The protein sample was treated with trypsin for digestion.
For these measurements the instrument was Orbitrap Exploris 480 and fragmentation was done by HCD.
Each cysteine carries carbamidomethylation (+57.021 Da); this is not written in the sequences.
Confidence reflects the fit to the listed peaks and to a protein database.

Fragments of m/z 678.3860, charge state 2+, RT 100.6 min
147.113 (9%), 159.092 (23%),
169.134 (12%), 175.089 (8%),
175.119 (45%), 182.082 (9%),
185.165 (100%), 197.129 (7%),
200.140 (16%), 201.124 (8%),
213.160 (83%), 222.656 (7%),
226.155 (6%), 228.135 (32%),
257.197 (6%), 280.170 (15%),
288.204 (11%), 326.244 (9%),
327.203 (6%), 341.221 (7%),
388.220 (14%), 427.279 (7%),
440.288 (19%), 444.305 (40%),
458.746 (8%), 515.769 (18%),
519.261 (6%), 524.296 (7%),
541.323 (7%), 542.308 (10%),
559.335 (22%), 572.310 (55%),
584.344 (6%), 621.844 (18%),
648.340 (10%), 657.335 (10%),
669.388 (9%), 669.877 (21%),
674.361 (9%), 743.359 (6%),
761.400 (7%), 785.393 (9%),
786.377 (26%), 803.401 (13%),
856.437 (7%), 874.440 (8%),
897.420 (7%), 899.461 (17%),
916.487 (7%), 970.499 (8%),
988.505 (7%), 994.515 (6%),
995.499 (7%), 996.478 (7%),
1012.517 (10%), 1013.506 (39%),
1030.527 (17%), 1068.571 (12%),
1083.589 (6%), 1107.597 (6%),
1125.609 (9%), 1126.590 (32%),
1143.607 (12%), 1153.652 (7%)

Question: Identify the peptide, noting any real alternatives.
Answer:
- LVINIEDDRIR - 99%

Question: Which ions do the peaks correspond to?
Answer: 185.165 is a2, 213.160 is b2, 572.310 is y9^2, 175.119 is y1, 444.305 is y3, 1013.506 is y8-NH3, 228.135 is int(IN), 1126.590 is y9-NH3, 786.377 is y6-NH3, 559.335 is y4, 669.877 is prec-NH3^2, 440.288 is b4, 621.844 is y10^2, 515.769 is y8^2, 899.461 is y7-NH3, 1030.527 is y8, 200.140 is int(IN-CO), 803.401 is y6, 1143.607 is y9, 1068.571 is b9, 288.204 is y2, 542.308 is y4-NH3, 657.335 is y5-NH3, 1012.517 is y8-H2O, 326.244 is b3, 785.393 is y6-H2O, 669.388 is prec-H2O^2, 1125.609 is y9-H2O, 674.361 is y5, 458.746 is y7^2, 341.221 is int(INI), 916.487 is y7, 427.279 is y3-NH3, 541.323 is y4-H2O, 327.203 is int(VIN)

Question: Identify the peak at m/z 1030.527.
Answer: m/z 1030.527 is identified as y8, representing the last 8 residues (NIEDDRIR), charge 1+.